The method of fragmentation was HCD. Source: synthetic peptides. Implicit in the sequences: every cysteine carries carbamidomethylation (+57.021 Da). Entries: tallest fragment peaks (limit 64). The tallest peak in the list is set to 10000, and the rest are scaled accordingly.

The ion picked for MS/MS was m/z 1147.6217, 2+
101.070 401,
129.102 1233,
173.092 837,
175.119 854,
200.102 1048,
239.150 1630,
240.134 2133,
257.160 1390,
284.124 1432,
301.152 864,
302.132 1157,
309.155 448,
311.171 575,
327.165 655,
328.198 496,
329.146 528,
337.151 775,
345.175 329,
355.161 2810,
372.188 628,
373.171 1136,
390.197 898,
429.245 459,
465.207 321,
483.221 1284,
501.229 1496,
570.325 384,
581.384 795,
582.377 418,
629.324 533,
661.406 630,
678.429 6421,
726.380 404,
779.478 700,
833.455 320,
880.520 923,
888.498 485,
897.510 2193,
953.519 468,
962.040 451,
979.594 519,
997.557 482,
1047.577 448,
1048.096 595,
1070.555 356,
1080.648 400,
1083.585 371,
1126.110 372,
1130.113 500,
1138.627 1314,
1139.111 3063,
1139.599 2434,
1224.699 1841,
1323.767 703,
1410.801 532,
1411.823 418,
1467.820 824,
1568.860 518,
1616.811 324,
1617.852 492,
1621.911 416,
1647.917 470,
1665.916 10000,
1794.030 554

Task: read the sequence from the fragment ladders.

The neutral mass is 2293.229 Da for the 2+ precursor at m/z 1147.6217.

y series, read from the C-terminus, starting from water plus a proton (19.018):
y1 175.119: +156.101 = R
y? 581.384: +406.265 = residues left unassigned
y? 678.429: +97.045 = P
y? 779.478: +101.049 = T
y? 880.520: +101.042 = T
y? 979.594: +99.074 = V
y? 1080.648: +101.054 = T
y? 1224.699: +144.051 = a gap that may be G + S (this step gives no order)
y? 1323.767: +99.068 = V
y? 1410.801: +87.034 = S
y? 1467.820: +57.019 = G
y? 1568.860: +101.040 = T
y? 1665.916: +97.056 = P
y? 1794.030: +128.114 = K
End of the y ladder to MH+: 500.21 = residues left unassigned

Beginning at a proton (1.007), read the b ions from the N-terminus:
b? 302.132: +301.125 = a gap that may be D + W (this step gives no order)
b? 373.171: +71.039 = A
b? 501.229: +128.058 = Q
b? 629.324: +128.095 = K
b? 726.380: +97.056 = P
b? 1070.555: +344.175 = residues left unassigned
b? 1616.811: +546.256 = residues left unassigned

Together the steps give [301.125 Da]AQKPTGSV[144.051 Da]TVTTP[406.265 Da]R, with each open stretch written as its mass.

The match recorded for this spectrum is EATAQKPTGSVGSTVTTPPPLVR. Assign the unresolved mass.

301.125 = EAT (calculated 301.127)
144.051 = GS (calculated 144.053)
406.265 = PPLV (calculated 406.258)
The whole peptide comes to 2293.228 Da, against 2293.229 measured.

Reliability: 99%
Peak identities:
ion	m/z
y17	1665.916
y6	678.429
parent-NH3^2	1139.111
b4-H2O	355.161
y18^2	897.510
y12	1224.699
b5	501.229
b3-H2O	284.124
y2-NH3	257.160
parent-H2O^2	1138.627
b5-H2O	483.221
b3	302.132
b4	373.171
int(AQ)	200.102
y8	880.520
int(TAQ)	301.152
y1	175.119
a2	173.092
y15	1467.820
y5	581.384
y13	1323.767
y7	779.478
y6-NH3	661.406
int(ATAQ)	372.188
y18	1794.030
b6	629.324
y14	1410.801
y9	979.594
y16	1568.860
int(AQK)	328.198
y18-H2O^2	888.498
y17-H2O	1647.917
int(TAQK)	429.245
y21^2	1047.577
b7	726.380
Q immonium	101.070
y10	1080.648
b11	1070.555
a4	345.175
b17	1616.811
y17^2	833.455